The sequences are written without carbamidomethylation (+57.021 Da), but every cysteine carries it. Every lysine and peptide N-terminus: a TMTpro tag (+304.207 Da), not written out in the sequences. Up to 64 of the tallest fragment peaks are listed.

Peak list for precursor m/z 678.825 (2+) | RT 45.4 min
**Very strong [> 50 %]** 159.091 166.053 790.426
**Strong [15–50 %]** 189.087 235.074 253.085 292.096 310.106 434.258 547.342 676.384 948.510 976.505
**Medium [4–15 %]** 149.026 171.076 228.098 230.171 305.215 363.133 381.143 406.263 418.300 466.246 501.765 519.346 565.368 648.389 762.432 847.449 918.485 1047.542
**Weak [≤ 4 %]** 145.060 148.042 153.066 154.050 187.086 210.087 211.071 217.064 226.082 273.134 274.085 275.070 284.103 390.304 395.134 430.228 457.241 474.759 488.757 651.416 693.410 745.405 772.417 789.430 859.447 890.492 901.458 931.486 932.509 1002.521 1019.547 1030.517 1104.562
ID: ELENWAGSM(+15.99)
Conf.: very strong, 99%
Matched intensity: 82%; Cleavages seen: 8 of 8; From protein: Charged multivesicular body protein 4b (CHMP4B, Q9H444); Organism: Homo sapiens
What each peak is: 166.053 is y1, 790.426 is b4, 159.091 is immonium W, 676.384 is b3, 253.085 is y2, 434.258 is b1, 292.096 is y3-H2O, 547.342 is b2, 948.510 is a5, 189.087 is y2-CH4SO, 976.505 is b5, 235.074 is y2-H2O, 310.106 is y3, 762.432 is a4, 1047.542 is b6, 648.389 is a3, 363.133 is y4-H2O, 406.263 is a1, 381.143 is y4, 305.215 is cleaved tag, 519.346 is a2, 1104.562 is b7, 772.417 is b4-H2O, 1030.517 is b6-NH3, 148.042 is y1-H2O, 145.060 is internal-GS, 1019.547 is a6

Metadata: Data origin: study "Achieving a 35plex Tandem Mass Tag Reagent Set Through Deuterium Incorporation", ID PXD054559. Derived from Homo sapiens. Sample conditions: material: cells. Protease: trypsin. Frag. method: HCD.